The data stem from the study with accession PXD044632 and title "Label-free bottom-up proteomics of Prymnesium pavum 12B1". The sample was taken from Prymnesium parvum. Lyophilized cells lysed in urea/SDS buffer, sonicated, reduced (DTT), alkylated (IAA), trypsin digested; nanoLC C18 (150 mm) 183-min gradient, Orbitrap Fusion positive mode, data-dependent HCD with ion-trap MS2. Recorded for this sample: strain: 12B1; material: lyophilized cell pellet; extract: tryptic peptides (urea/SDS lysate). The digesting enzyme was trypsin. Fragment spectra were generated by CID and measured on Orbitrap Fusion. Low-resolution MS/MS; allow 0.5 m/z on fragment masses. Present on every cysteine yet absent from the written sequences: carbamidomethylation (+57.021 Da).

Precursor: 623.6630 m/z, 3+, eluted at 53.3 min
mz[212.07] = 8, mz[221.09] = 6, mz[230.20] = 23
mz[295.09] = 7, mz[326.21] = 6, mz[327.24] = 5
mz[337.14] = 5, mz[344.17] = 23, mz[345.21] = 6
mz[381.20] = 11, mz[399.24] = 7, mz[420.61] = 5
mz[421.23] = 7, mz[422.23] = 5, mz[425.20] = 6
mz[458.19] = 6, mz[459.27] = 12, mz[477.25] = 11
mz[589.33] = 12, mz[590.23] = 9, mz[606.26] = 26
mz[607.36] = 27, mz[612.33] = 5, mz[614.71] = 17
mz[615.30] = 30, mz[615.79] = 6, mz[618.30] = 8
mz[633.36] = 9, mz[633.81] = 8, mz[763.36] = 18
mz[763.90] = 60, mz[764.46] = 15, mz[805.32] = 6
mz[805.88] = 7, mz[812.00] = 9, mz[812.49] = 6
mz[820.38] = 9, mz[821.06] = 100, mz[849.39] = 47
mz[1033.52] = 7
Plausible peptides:
1. TKNPYPNVDSHSGVLLK: 0.90
Modifications: none
Chemical formula: C83H133N23O26
Precursor error: -6.4 ppm
Intensity explained: 26%
Backbone bonds with an ion: 6 of 16
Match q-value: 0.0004
Organism: Prymnesium parvum
Peak identities: b4++ = 221.09, b2 = 230.20, b3-H2O = 326.21, b3 = 344.17, y8++ = 420.61, y13+++ = 477.25, y12++ = 633.36, y14++ = 763.90, b15++ = 805.32, y15++ = 820.38